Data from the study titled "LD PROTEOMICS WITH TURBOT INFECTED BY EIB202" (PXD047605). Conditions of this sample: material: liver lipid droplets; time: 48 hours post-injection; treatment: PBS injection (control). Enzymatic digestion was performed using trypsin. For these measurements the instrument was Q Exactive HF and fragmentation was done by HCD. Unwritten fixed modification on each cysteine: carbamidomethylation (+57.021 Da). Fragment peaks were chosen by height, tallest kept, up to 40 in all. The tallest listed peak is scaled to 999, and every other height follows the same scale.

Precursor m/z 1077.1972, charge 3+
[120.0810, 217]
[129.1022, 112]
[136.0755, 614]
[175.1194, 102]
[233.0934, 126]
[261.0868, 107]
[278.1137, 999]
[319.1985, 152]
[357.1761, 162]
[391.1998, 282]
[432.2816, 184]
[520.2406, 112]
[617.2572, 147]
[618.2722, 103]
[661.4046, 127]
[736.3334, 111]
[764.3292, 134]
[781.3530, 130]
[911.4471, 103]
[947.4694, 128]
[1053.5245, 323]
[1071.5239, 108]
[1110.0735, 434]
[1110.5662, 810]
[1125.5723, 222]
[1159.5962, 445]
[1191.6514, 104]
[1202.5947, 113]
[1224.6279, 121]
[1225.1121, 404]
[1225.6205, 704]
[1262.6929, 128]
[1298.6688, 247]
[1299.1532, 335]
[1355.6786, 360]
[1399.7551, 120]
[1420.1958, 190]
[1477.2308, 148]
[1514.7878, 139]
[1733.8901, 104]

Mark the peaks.
mz,ion
319.1985,y3 +TAK
432.2816,y4 +L
1191.6514,y11
1262.6929,y12 +A
1399.7551,y13 +H
1514.7878,y14 +D
1053.5245,y19++
1110.0735,y20++ +I
1159.5962,y21++ +V
1225.1121,y22++ +M
1298.6688,y23++ +F
1355.6786,y24++ +N
1420.1958,y25++ +E
278.1137,b2 +YN
391.1998,b3 +L
520.2406,b4 +E
781.3530,b6 +NF
129.1022,y1-H2O
261.0868,b2-NH3
617.2572,b5-NH3
764.3292,b6-NH3
1071.5239,parent-NH3+++
357.1761,NLE internal
120.0810,imm(F)
136.0755,imm(Y)
1110.5662,y20++ M+1
1225.6205,y22++ M+1

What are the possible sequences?
YNLENFMVINCVAFDHADPSIFTVLTAK (prob. 99%)

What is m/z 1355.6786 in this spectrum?
The peak at m/z 1355.6786 comes from y24++, that is, the last 24 residues (NFMVINCVAFDHADPSIFTVLTAK), charge 2+.

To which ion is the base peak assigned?
m/z: 278.1137 | Ion: b2 | Description: the first 2 residues (YN), charge 1+

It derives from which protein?
Homogentisate 1,2-dioxygenase (hgd, A0A8D3EB98), residues 316 to 343; number of other genes with the same peptide: 1.